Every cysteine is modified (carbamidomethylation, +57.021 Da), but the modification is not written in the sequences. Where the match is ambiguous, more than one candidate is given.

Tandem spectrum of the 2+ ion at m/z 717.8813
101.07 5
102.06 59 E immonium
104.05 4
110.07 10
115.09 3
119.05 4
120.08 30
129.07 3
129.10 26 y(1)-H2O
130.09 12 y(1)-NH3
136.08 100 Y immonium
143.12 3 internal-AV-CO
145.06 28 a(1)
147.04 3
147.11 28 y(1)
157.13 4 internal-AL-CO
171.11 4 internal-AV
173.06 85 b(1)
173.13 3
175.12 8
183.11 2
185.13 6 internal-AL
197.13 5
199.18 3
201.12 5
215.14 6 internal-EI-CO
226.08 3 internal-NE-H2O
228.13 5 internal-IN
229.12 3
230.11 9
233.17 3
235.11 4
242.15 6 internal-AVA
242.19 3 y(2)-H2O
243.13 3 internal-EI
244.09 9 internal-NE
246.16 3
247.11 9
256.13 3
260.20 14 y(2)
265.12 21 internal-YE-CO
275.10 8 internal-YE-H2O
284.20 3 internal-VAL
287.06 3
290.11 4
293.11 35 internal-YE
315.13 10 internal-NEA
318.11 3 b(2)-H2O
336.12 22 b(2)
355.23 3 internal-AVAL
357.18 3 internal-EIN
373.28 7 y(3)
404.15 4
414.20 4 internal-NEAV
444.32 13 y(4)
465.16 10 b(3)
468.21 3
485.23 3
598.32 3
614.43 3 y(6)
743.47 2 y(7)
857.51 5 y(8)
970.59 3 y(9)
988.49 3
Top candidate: [Carbamyl]-EYEINEAVALLK
Confidence in the match: highly likely
Not ruled out: -
Modified residues: carbamylation on the N-terminus
Molecular formula: C64H103N15O22
Calculated mass: 1433.7402 Da
Precursor mass error: +5.5 ppm
Explained intensity: 79%
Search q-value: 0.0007
Species: Vibrio anguillarum
Residues whose order the peaks leave open: A7-V8

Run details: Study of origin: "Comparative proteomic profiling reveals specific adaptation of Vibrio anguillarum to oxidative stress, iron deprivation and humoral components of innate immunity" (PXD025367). organism=Vibrio anguillarum. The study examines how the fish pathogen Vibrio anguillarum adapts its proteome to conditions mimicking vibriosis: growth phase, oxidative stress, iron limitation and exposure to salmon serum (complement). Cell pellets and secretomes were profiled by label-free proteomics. The proteins were cleaved with trypsin. MS2 spectra: HCD, acquired on Q Exactive.